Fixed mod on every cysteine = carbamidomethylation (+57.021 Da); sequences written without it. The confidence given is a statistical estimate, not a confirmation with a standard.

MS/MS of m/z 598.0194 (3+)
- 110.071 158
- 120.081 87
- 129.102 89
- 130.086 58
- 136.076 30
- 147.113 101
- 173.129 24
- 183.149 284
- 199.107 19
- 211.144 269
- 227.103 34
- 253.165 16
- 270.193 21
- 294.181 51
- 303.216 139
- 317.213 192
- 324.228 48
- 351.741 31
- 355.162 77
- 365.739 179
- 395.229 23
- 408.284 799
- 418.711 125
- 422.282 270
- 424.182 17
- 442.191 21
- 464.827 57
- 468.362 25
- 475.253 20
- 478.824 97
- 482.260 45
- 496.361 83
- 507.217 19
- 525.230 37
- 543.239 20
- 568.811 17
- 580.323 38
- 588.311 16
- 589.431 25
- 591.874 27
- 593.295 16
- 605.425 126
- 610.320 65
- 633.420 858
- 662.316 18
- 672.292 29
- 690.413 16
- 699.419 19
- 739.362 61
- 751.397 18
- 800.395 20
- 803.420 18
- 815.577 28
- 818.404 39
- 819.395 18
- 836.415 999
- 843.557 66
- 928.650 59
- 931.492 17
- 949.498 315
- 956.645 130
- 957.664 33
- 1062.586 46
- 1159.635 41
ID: LRLLHPIIPEQSTFK
ID confidence: confident
Formula: C84H138N22O21 | Backbone bonds with an ion: 12 of 14 | Species: Mus musculus
Fragment ions: 110.07 -> H immonium, 120.08 -> F immonium, 129.10 -> y1-H2O+, 130.09 -> y1-NH3+, 147.11 -> y1+, 183.15 -> internal PI-CO, 199.11 -> internal PE-CO, 211.14 -> internal PI, 227.10 -> internal PE, 253.17 -> b2-NH3+, 270.19 -> b2+, 294.18 -> y2+, 317.21 -> b5++, 324.23 -> internal PII, 355.16 -> internal PEQ, 365.74 -> b6++, 395.23 -> y3+, 418.71 -> y7++, 422.28 -> b7++, 442.19 -> internal PEQS, 468.36 -> a4+, 475.25 -> y8++, 478.82 -> b8++, 482.26 -> y4+, 496.36 -> b4+, 543.24 -> internal PEQST, 580.32 -> y10++, 591.87 -> b10++, 593.30 -> y5-NH3+, 605.43 -> a5+, 610.32 -> y5+, 633.42 -> b5+, 690.41 -> b12-H2O++, 699.42 -> b12++, 739.36 -> y6+, 818.40 -> y7-H2O+, 819.40 -> y7-NH3+, 836.42 -> y7+, 843.56 -> b7+, 928.65 -> a8+, 931.49 -> y8-H2O+, 949.50 -> y8+, 956.65 -> b8+, 1062.59 -> y9+, 1159.64 -> y10+

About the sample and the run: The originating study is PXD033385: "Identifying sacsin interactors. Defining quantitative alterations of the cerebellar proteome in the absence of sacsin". Organisms in this study: Homo sapiens and Mus musculus. Recorded for this sample: strain: C57BL/6; material: cerebellum; genotype: wild type; extract: whole tissue lysate (8 M urea); method: Orbitrap Exploris 480. Protein cleavage by trypsin. How were the ions fragmented? By HCD.